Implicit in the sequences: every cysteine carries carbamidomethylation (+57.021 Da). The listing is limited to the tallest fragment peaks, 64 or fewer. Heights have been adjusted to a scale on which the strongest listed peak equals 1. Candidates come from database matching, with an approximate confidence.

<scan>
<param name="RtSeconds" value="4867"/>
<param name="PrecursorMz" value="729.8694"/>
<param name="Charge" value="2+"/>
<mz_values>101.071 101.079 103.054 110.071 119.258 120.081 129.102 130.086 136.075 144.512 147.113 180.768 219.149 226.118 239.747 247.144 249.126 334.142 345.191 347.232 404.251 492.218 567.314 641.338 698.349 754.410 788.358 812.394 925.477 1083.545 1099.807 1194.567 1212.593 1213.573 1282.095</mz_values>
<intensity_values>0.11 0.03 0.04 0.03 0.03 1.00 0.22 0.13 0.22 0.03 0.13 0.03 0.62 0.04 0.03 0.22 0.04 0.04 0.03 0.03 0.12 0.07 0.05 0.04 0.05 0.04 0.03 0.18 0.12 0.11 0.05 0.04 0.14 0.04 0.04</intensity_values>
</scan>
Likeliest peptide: VFEGTINMYGSIK
Probability correct: 99%
Lower-ranked matches: none found
Mods: none; Chemical formula: C66H103N15O20S; Calculated monoisotopic mass: 1457.7225 Da; Mass error: +1.2 ppm; Intensity explained: 82%; Backbone bonds with an ion: 9 of 12; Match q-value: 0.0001
Fragment ions: 120.08 = imm(F); 129.10 = y1-H2O; 130.09 = y1-NH3; 136.08 = imm(Y); 147.11 = y1; 219.15 = a2; 247.14 = b2; 334.14 = internal FEG; 347.23 = y3; 404.25 = y4; 567.31 = y5; 698.35 = y6; 812.39 = y7; 925.48 = y8; 1083.55 = y10; 1194.57 = y11-H2O; 1212.59 = y11

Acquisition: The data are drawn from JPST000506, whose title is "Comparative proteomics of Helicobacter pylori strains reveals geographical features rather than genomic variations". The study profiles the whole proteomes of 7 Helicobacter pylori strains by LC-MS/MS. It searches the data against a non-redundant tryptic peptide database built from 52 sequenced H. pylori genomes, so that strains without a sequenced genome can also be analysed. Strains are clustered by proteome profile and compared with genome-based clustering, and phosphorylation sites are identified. The sample: organism: Helicobacter pylori. The protease used was trypsin.